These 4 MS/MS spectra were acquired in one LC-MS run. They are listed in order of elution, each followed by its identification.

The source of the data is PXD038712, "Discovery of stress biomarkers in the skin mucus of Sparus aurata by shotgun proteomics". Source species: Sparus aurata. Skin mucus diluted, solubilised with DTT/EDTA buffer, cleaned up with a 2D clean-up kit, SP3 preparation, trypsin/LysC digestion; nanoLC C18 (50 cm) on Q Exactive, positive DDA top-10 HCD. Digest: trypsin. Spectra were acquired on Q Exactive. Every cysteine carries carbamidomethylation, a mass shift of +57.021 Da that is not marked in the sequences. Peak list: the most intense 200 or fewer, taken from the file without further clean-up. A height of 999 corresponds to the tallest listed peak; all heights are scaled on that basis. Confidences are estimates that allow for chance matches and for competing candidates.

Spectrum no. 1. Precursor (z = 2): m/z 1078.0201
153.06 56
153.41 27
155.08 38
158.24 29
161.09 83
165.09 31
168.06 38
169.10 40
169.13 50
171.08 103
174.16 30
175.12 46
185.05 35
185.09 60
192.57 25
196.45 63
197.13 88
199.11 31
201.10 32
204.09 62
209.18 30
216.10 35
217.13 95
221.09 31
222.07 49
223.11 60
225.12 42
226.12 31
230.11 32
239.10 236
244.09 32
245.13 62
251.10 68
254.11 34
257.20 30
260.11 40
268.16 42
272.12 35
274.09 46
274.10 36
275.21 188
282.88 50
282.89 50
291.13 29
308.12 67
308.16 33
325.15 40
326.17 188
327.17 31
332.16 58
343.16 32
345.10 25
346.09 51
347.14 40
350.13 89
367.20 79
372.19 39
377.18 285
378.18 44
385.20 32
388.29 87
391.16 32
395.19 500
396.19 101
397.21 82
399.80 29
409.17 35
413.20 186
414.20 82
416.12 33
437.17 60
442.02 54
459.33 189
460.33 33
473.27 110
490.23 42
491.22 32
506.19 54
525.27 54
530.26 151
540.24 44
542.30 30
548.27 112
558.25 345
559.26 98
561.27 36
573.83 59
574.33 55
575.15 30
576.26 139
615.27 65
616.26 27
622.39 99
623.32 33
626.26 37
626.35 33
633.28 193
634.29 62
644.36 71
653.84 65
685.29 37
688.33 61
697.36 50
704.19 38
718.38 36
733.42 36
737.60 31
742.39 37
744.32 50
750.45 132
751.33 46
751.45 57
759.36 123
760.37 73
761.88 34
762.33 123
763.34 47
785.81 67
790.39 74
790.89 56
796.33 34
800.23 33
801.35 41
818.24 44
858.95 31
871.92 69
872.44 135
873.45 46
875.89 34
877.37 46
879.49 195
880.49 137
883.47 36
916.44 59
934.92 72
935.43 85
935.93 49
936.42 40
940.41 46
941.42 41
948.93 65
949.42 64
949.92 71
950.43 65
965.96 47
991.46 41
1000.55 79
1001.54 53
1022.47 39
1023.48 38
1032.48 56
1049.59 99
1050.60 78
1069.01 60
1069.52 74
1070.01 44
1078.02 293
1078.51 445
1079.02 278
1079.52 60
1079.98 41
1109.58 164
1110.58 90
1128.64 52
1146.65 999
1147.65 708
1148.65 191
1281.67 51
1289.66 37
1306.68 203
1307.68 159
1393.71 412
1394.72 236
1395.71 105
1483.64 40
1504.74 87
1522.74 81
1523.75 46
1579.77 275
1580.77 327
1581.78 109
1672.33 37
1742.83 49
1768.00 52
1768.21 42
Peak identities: 275.21 (y2 +KK), 388.29 (y3 +I), 459.33 (y4 +A), 622.39 (y5 +Y), 750.45 (y6 +Q), 879.49 (y7 +E), 1049.59 (y9 +GL), 1146.65 (y10 +P), 573.83 (y10 2+), 1306.68 (y11 +C), 653.84 (y11 2+), 1393.71 (y12 +S), 697.36 (y12 2+), 1522.74 (y13 +E), 761.88 (y13 2+), 1579.77 (y14 +G), 790.39 (y14 2+), 1742.83 (y15 +Y), 871.92 (y15 2+), 965.96 (y17 2+ +TS), 225.12 (b2 +[Gln->pyro-Glu]-QL), 326.17 (b3 +T), 413.20 (b4 +S), 576.26 (b5 +Y), 633.28 (b6 +G), 762.33 (b7 +E), 257.20 (y2-H2O), 733.42 (y6-NH3), 1128.64 (y10-H2O), 1504.74 (y13-H2O), 308.16 (b3-H2O), 395.19 (b4-H2O), 558.25 (b5-H2O), 615.27 (b6-H2O), 616.26 (b6-NH3), 744.32 (b7-H2O), 197.13 (a2), 385.20 (a4), 548.27 (a5), 1069.01 (p-H2O 2+), 1078.02 (p 2+), 155.08 (internal PG), 221.09 (internal YG), 223.11 (internal SY-CO), 251.10 (internal SY), 268.16 (internal PGL), 274.10 (internal GES), 308.12 (internal SYG), 350.13 (internal YGE), 397.21 (internal PGLE), 409.17 (internal TSYG), 437.17 (internal SYGE), 525.27 (internal PGLEQ), 688.33 (internal PGLEQY), 327.17 (b3 M+1), 396.19 (b4-H2O M+1), 460.33 (y4 M+1), 559.26 (b5-H2O M+1), 574.33 (y10 2+ M+1), 634.29 (b6 M+1), 751.45 (y6 M+1), 763.34 (b7 M+1), 790.89 (y14 2+ M+1), 880.49 (y7 M+1), 1050.60 (y9 M+1), 1069.52 (p-H2O 2+ M+1), 1070.01 (p-H2O 2+ M+2), 1078.51 (p 2+ M+1), 1079.02 (p 2+ M+2), 1079.52 (p 2+ M+3), 1147.65 (y10 M+1), 1148.65 (y10 M+2), 1307.68 (y11 M+1), 1394.72 (y12 M+1), 1395.71 (y12 M+2), 1523.75 (y13 M+1), 1580.77 (y14 M+1), 1581.78 (y14 M+2)
Suggested sequence: [Gln->pyro-Glu]-QLTSYGESCPGLEQYAIKK [0.99]

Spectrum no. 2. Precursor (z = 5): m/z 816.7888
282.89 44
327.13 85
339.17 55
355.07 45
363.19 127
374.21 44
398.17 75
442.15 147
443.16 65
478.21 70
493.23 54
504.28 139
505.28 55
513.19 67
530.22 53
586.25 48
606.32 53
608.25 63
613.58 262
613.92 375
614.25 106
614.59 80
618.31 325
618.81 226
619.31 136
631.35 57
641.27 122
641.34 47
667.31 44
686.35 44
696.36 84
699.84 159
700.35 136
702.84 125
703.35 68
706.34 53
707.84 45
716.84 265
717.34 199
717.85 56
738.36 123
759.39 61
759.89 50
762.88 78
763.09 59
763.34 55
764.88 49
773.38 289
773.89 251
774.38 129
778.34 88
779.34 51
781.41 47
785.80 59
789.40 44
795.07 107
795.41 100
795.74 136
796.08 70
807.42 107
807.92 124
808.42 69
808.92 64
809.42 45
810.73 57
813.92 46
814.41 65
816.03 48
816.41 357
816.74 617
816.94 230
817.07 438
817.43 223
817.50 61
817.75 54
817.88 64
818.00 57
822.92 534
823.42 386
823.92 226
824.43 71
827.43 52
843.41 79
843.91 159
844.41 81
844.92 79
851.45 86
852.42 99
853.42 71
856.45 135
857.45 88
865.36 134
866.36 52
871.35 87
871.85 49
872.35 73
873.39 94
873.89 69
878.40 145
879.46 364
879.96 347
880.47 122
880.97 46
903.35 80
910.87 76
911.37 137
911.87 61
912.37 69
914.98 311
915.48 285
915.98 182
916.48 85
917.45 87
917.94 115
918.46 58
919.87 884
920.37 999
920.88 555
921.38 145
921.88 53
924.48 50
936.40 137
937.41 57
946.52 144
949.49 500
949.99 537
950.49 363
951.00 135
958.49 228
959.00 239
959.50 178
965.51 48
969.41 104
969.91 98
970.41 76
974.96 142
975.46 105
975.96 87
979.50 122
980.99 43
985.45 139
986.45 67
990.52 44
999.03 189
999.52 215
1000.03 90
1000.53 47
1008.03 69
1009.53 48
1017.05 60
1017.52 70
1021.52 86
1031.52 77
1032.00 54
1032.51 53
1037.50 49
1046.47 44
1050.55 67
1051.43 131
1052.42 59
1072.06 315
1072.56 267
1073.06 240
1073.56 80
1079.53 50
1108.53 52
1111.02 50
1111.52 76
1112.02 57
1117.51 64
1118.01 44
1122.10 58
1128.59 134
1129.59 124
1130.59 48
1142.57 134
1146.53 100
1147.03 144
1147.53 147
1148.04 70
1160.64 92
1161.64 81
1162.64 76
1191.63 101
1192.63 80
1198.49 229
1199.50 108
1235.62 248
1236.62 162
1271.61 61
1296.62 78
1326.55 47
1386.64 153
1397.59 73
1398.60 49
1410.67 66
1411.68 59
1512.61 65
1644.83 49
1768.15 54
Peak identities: 363.19 (y3 +SEK), 478.21 (y4 +D), 641.27 (y5 +Y), 778.34 (y6 +H), 865.36 (y7 +S), 936.40 (y8 +A), 1051.43 (y9 +D), 1198.49 (y10 +F), 1326.55 (y11 +Q), 1397.59 (y12 +A), 1512.61 (y13 +D), 871.35 (y15 2+ +ND), 919.87 (y16 2+ +P), 613.58 (y16 3+), 969.41 (y17 2+ +V), 924.48 (b9), 716.84 (b13 2+), 773.38 (b14 2+ +L), 1644.83 (b15 +V), 822.92 (b15 2+), 879.46 (b16 2+ +I), 914.98 (b17 2+ +A), 958.49 (b18 2+ +S), 1008.03 (b19 2+ +V), 1072.06 (b20 2+ +Q), 910.87 (y16-H2O 2+), 911.37 (y16-NH3 2+), 707.84 (b13-H2O 2+), 764.88 (b14-NH3 2+), 813.92 (b15-H2O 2+), 814.41 (b15-NH3 2+), 949.49 (b18-H2O 2+), 999.03 (b19-H2O 2+), 327.13 (internal PND), 442.15 (internal PNDD), 513.19 (internal PNDDA), 443.16 (internal PNDD M+1), 613.92 (y16 3+ M+1), 614.25 (y16 3+ M+2), 614.59 (y16 3+ M+3), 717.34 (b13 2+ M+1), 717.85 (b13 2+ M+2), 773.89 (b14 2+ M+1), 774.38 (b14 2+ M+2), 779.34 (y6 M+1), 823.42 (b15 2+ M+1), 823.92 (b15 2+ M+2), 824.43 (b15 2+ M+3), 866.36 (y7 M+1), 871.85 (y15 2+ M+1), 872.35 (y15 2+ M+2), 879.96 (b16 2+ M+1), 911.87 (y16-NH3 2+ M+1), 912.37 (y16-NH3 2+ M+2), 915.48 (b17 2+ M+1), 915.98 (b17 2+ M+2), 916.48 (b17 2+ M+3), 920.37 (y16 2+ M+1), 920.88 (y16 2+ M+2), 921.38 (y16 2+ M+3), 937.41 (y8 M+1), 949.99 (b18-H2O 2+ M+1), 950.49 (b18-H2O 2+ M+2), 951.00 (b18-H2O 2+ M+3), 959.00 (b18 2+ M+1), 959.50 (b18 2+ M+2), 969.91 (y17 2+ M+1), 970.41 (y17 2+ M+2), 999.52 (b19-H2O 2+ M+1), 1000.03 (b19-H2O 2+ M+2), 1000.53 (b19-H2O 2+ M+3), 1052.42 (y9 M+1), 1072.56 (b20 2+ M+1), 1073.06 (b20 2+ M+2), 1073.56 (b20 2+ M+3), 1199.50 (y10 M+1), 1398.60 (y12 M+1)
Suggested sequence: LVLGTHTSDEQNHLVIASVQVPNDDAQFDASHYDSEK [0.99]

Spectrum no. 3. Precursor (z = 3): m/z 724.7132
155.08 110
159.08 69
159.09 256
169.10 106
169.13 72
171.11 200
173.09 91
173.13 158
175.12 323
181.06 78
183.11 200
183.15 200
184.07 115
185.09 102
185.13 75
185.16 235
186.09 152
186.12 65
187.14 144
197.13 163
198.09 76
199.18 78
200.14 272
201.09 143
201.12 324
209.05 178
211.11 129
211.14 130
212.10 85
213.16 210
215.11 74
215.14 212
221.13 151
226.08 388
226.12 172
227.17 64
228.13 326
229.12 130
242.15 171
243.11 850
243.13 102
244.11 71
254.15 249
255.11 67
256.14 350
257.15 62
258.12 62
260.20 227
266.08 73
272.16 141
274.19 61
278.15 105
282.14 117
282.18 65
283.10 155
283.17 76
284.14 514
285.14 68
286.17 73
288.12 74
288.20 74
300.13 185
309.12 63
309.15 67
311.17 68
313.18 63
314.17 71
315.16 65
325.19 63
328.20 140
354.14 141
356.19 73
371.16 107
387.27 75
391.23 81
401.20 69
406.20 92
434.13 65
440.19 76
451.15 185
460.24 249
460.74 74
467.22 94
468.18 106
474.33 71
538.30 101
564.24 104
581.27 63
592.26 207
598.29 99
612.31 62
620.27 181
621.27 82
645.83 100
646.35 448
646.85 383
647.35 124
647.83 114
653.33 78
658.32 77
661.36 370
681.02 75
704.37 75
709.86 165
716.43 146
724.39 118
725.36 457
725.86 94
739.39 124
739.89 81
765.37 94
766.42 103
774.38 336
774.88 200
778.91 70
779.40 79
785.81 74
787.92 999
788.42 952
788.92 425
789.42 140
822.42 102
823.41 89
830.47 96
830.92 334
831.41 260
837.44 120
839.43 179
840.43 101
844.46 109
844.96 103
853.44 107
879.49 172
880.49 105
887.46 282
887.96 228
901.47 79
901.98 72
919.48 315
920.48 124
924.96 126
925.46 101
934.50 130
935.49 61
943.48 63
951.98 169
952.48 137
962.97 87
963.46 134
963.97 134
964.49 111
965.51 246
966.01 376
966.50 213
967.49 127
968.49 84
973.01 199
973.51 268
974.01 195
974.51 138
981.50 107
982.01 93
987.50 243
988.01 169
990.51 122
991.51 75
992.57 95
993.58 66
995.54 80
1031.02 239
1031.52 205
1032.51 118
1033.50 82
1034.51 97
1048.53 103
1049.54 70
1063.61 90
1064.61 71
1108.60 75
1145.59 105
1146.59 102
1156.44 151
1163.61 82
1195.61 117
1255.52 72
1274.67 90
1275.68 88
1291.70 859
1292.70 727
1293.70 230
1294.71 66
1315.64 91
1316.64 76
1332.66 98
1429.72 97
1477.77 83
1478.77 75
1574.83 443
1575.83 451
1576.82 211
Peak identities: 260.20 (y2 +LK), 187.14 (y3 2+ +L), 474.33 (y4 +T), 1291.70 (y11), 646.35 (y11 2+), 1477.77 (y12 +W), 739.39 (y12 2+), 1574.83 (y13 +P), 787.92 (y13 2+), 844.46 (y14 2+ +I), 901.47 (y15 2+ +N), 965.51 (y17 2+ +GA), 243.11 (b2 +NQ), 300.13 (b3 +G), 371.16 (b4 +A), 598.29 (b6 +NI), 1274.67 (y11-NH3), 778.91 (y13-H2O 2+), 779.40 (y13-NH3 2+), 226.08 (b2-NH3), 283.10 (b3-NH3), 354.14 (b4-NH3), 468.18 (b5-NH3), 581.27 (b6-NH3), 215.11 (a2), 325.19 (internal NIP), 356.19 (internal GANI), 159.09 (immonium W), 244.11 (b2 M+1), 646.85 (y11 2+ M+1), 647.35 (y11 2+ M+2), 739.89 (y12 2+ M+1), 788.42 (y13 2+ M+1), 788.92 (y13 2+ M+2), 789.42 (y13 2+ M+3), 844.96 (y14 2+ M+1), 901.98 (y15 2+ M+1), 966.01 (y17 2+ M+1), 966.50 (y17 2+ M+2), 1275.68 (y11-NH3 M+1), 1292.70 (y11 M+1), 1293.70 (y11 M+2), 1294.71 (y11 M+3), 1478.77 (y12 M+1), 1575.83 (y13 M+1), 1576.82 (y13 M+2)
Suggested sequence: NQGANIPWPASNRYETLLK [0.99]

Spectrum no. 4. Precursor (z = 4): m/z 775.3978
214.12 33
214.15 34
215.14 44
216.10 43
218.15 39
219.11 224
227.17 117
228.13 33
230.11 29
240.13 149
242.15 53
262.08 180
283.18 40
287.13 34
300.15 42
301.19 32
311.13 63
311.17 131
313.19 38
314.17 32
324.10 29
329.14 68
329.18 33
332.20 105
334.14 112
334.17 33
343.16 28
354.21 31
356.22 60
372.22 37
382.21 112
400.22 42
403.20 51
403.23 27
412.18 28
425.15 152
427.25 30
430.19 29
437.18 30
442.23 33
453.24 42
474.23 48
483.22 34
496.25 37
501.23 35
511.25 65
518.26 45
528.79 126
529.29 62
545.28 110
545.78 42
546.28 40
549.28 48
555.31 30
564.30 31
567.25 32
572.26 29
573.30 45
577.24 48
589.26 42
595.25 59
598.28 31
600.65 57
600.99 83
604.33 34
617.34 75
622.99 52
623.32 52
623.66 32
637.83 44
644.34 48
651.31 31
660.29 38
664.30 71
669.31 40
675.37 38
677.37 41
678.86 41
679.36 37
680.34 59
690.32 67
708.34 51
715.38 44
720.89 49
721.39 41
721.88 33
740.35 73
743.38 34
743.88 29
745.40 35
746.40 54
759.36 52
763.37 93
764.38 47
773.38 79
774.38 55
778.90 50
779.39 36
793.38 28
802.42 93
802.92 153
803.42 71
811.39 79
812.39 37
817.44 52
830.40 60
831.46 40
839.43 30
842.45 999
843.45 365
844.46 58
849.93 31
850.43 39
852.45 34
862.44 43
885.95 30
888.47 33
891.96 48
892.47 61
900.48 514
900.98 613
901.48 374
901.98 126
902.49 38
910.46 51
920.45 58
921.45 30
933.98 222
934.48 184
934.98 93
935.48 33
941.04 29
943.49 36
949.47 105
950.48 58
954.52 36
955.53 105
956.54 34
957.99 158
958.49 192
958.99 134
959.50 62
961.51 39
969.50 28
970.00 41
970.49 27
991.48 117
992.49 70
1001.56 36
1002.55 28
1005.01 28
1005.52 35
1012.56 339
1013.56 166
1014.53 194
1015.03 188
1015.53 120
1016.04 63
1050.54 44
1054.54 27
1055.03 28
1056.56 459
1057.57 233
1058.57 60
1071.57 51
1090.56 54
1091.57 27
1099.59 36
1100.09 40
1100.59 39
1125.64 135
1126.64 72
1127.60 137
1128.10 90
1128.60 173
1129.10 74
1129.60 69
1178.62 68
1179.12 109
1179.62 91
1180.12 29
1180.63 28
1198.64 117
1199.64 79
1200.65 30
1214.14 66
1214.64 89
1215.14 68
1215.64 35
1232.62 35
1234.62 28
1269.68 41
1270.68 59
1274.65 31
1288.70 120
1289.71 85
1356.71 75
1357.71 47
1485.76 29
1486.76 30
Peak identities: 218.15 (y2 +AK), 604.33 (y5 +KEE), 675.37 (y6 +A), 746.40 (y7 +A), 817.44 (y8 +A), 888.47 (y9 +A), 1056.56 (y11 +PA), 528.79 (y11 2+), 1127.60 (y12 +A), 564.30 (y12 2+), 1198.64 (y13 +A), 400.22 (y13 3+), 1269.68 (y14 +A), 1356.71 (y15 +S), 678.86 (y15 2+), 1485.76 (y16 +E), 743.38 (y16 2+), 778.90 (y17 2+ +A), 849.93 (y19 2+ +AA), 933.98 (y21 2+ +PA), 622.99 (y21 3+), 969.50 (y22 2+ +A), 1005.01 (y23 2+ +A), 1054.54 (y24 2+ +V), 219.11 (b2 +AF), 332.20 (b3 +L), 403.23 (b4 +A), 518.26 (b5 +D), 773.38 (b8 +PSA), 920.45 (b9 +F), 991.48 (b10 +A), 1090.56 (b11 +V), 1232.62 (b13 +AA), 329.18 (y3-H2O), 214.12 (internal AAA), 230.11 (internal SAA), 240.13 (internal AAP), 242.15 (internal AVA), 300.15 (internal LAD), 311.17 (internal AAPA), 313.19 (internal AVAA), 343.16 (internal AAAE), 382.21 (internal PAAAA), 403.20 (internal PSAF), 453.24 (internal PAAAAA), 474.23 (internal PSAFA), 511.25 (internal PAAAAE), 573.30 (internal PSAFAV), 529.29 (y11 2+ M+1), 623.32 (y21 3+ M+1), 623.66 (y21 3+ M+2), 679.36 (y15 2+ M+1), 743.88 (y16 2+ M+1), 774.38 (b8 M+1), 779.39 (y17 2+ M+1), 850.43 (y19 2+ M+1), 921.45 (b9 M+1), 934.48 (y21 2+ M+1), 934.98 (y21 2+ M+2), 935.48 (y21 2+ M+3), 970.00 (y22 2+ M+1), 992.49 (b10 M+1), 1005.52 (y23 2+ M+1), 1055.03 (y24 2+ M+1), 1057.57 (y11 M+1), 1058.57 (y11 M+2), 1091.57 (b11 M+1), 1128.60 (y12 M+1), 1129.60 (y12 M+2), 1199.64 (y13 M+1), 1200.65 (y13 M+2), 1270.68 (y14 M+1), 1357.71 (y15 M+1), 1486.76 (y16 M+1)
Suggested sequence: AFLADPSAFAVAAPAAAAESAAAPAAAAAKEEAK [0.99]
Likely co-fragmented peptide: LLEAQIATGGIIDPVYSHRVPVQVAYER, charge 4, m/z 774.42; its peaks: 227.17 (b2), 356.22 (b3), 427.25 (b4), 555.31 (b5), 954.52 (b10), 961.51 (y8)